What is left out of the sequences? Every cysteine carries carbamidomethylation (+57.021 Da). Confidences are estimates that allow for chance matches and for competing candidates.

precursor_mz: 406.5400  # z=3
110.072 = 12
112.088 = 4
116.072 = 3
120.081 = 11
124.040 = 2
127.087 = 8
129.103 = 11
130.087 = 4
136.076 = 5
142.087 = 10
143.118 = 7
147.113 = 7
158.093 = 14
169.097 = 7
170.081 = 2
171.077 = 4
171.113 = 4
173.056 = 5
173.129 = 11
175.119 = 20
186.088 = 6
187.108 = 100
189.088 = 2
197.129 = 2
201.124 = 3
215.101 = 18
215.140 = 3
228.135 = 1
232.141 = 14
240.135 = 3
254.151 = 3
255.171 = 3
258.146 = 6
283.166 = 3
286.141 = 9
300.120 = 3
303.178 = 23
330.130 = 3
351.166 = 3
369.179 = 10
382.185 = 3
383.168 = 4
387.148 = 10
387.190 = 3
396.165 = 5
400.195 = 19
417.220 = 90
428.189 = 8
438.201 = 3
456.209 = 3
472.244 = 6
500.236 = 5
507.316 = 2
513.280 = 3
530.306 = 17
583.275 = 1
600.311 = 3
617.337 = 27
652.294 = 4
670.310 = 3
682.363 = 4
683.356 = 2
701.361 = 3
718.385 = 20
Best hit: DVDGLTSINAGR 0.90
Modified residues: none; Elemental formula: C49H84N16O20; Intensity explained: 75%; Bond coverage: 10 of 11; Stretches of unproven order: D1-V2
Annotation:
ion	m/z
immonium R-NH3	112.088
internal GL-CO	143.118
y1-NH3+	158.093
internal TS-H2O	171.077
internal GL	171.113
internal DG	173.056
internal SI-CO	173.129
y1+	175.119
internal NA	186.088
a2+	187.108
internal TS	189.088
internal LT-H2O	197.129
internal SI	201.124
b2+	215.101
internal LT	215.140
internal IN	228.135
y2+	232.141
internal DGL	286.141
y3+	303.178
b3+	330.130
b4+	387.148
internal DGLT	387.190
y4-NH3+	400.195
y4+	417.220
a5+	472.244
b5+	500.236
y5-NH3+	513.280
y5+	530.306
b6-H2O+	583.275
y6-NH3+	600.311
y6+	617.337
b7-H2O+	670.310
y7-NH3+	701.361
y7+	718.385

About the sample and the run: In terms of species, the sample is from Homo sapiens. Sample details: strain: HEK293T; material: cells; method: Q Exactive, data-dependent MS/MS. Precursors were fragmented using HCD.